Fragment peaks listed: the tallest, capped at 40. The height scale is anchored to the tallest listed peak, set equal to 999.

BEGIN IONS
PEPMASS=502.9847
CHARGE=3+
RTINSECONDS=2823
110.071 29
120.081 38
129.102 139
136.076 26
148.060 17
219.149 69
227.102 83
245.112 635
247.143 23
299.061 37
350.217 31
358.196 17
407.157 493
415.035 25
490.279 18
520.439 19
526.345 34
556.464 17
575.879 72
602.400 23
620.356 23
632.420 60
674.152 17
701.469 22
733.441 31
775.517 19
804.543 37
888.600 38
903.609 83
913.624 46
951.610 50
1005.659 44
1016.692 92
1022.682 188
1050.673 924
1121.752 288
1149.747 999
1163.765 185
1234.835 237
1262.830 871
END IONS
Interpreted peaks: 148.060 = y1 +E; 245.112 = y2 +P; 358.196 = y3 +L; 247.143 = b2 +VF; 602.400 = b5 +KKV; 701.469 = b6 +V; 913.624 = b8 +VL; 1050.673 = b9 +H; 1149.747 = b10 +V; 1262.830 = b11 +L; 227.102 = y2-18; 219.149 = a2; 1022.682 = a9; 1121.752 = a10; 1234.835 = a11; 350.217 = VLH internal; 110.071 = immonium H; 120.081 = immonium F
Putative IDs:
1. VFKKVVVLHVLPE 0.99
Mods: none
Molecular formula: C74H123N17O16
Error: -0.7 ppm
Explained intensity: 74%
Bonds covered: 8 of 12

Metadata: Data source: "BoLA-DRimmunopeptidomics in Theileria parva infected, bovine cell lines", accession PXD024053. The sample analysed here came from Bos taurus. Cell lysis, BoLA-I depletion then BoLA-DR immunoaffinity capture (ILA-21), acid elution, RP-HPLC fractionation with odd/even pooling; nanoLC-MS/MS on PepMap C18, HCD top20 on Orbitrap Fusion Lumos or Q Exactive HF-X. The peptides were analyzed without enzymatic digestion.